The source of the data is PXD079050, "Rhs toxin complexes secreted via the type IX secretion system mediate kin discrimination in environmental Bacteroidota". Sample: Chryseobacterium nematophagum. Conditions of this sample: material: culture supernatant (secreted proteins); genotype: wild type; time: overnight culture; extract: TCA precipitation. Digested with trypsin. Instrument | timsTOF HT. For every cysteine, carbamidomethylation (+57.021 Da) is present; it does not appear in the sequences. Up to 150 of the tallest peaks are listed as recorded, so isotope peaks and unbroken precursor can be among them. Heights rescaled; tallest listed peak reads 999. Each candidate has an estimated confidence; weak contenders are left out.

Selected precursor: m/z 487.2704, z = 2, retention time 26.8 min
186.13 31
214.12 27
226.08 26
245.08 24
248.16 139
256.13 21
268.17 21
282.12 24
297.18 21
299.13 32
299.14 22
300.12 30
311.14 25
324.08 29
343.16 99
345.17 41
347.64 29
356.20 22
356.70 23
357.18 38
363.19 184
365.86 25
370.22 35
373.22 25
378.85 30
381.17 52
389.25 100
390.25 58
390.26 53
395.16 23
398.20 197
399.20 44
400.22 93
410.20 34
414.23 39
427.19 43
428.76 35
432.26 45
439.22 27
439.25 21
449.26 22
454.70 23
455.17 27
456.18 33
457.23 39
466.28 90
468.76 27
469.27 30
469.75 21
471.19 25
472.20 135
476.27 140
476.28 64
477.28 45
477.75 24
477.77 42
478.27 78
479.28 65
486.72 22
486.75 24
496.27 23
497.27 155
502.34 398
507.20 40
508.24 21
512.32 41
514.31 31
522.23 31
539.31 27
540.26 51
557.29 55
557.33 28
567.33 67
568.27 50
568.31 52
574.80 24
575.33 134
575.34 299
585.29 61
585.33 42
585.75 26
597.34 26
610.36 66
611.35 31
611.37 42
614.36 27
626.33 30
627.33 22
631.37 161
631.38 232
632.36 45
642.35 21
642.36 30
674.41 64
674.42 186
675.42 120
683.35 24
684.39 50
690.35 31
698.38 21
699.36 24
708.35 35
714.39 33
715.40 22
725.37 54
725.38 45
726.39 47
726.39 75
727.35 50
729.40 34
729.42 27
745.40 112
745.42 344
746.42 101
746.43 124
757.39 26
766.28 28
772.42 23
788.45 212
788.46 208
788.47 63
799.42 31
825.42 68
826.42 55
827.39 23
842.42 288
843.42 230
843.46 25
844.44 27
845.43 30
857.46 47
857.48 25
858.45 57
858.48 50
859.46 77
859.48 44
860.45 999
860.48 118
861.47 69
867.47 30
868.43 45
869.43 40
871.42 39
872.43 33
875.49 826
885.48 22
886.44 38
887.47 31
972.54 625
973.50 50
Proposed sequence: IDNQ[Deamidated]IITR, 99%
Modified residues: deamidation on Q4
Formula: C41H72N12O15
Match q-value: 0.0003
Precursor neutral mass: 972.526 Da
Residues whose order the peaks leave open: none
Ion assignments: b3 = 343.16, internal NQ[Deamidated]I = 357.18, y3 = 389.25, y3 M+1 = 390.25, b4 = 472.20, y4 = 502.34, a5 = 557.29, b5 = 585.29, y5 = 631.37, b6 = 698.38, y6 = 745.42, y6 M+1 = 746.43, b7 = 799.42, y7 = 860.45